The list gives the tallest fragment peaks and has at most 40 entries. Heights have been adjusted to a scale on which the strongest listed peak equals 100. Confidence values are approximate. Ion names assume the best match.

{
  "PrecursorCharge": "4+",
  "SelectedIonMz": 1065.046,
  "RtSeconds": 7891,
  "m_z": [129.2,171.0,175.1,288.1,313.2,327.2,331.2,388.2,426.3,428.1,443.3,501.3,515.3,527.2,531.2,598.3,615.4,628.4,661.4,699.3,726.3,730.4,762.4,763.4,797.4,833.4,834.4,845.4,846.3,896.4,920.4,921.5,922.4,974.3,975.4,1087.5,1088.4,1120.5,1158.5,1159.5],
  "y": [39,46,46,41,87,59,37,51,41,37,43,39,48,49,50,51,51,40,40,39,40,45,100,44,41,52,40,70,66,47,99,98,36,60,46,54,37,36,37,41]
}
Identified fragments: 331.2 = y(3) +AIK; 388.2 = y(4) +G; 501.3 = y(5) +L; 615.4 = y(6) +N; 762.4 = y(7) +F; 833.4 = y(8) +A; 920.4 = y(9) +S; 845.4 = b(7); 313.2 = y(3)-H2O; 699.3 = b(6)-NH3; 763.4 = y(7) isotope
Likeliest peptide: QSNLC[Carbamidomethyl]LEIALPTKPLNDVNDEN[Deamidated]GEIALC[Carbamidomethyl]TLSAFNLGAIK - 25% or QSNLC[Carbamidomethyl]LEIALPTKPLNDVNDENGEIALC[Carbamidomethyl]TLSAFNLGAIK at M+1 - 15% or QSNLC[Carbamidomethyl]LEIALPTKPLNDVN[Deamidated]DENGEIALC[Carbamidomethyl]TLSAFNLGAIK - 5% or QSNLC[Carbamidomethyl]LEIALPTKPLN[Deamidated]DVNDENGEIALC[Carbamidomethyl]TLSAFNLGAIK - 5%

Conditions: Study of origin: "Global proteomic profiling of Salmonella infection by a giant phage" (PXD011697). Species sampled: Salmonella phage SPN3US. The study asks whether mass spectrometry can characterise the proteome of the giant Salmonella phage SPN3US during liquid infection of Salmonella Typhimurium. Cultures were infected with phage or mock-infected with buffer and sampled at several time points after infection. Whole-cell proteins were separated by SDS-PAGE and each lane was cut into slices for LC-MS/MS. Recorded for this sample: material: cells; medium: M9CA medium with glucose. The protease used was trypsin. Data acquired on Orbitrap Fusion Lumos. Fragments were measured at unit resolution, so match them within 0.5 m/z.